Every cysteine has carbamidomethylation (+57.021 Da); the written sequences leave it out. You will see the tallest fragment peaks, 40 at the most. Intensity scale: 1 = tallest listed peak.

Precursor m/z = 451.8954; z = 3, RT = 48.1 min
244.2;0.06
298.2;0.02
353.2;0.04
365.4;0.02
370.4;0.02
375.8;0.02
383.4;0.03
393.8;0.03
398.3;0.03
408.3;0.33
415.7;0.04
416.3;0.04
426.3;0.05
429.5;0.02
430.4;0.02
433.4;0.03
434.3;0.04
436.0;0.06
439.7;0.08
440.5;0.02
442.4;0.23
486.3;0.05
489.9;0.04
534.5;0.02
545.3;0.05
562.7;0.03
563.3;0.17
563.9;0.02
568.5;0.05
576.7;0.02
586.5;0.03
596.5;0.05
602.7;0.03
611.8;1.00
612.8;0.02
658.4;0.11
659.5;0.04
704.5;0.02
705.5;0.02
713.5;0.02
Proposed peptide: MPFSSVHDAQVK(+8) (0.99)
Precursor mass error: +0.4 ppm
Intensity explained: 60%
Bonds covered: 4 of 11
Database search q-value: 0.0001
Source protein: Uncharacterized protein (NWMN_2376, A0A0H3KIR9)
Species: Staphylococcus aureus
Observed mass: 1352.664 Da
Residues the ladder does not order: F3-V6, D8-K12
Peak identities:
568.5 → y5
353.2 → y6^2+
563.3 → y10^2+
611.8 → y11^2+
408.3 → y11^3+
442.4 → b8-H2O^2+

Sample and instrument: The material is from Staphylococcus aureus subsp. aureus str. Newman. Protease for the digest: trypsin. Fragmentation mode: CID. Fragment masses are of low resolution, good to about 0.5 m/z.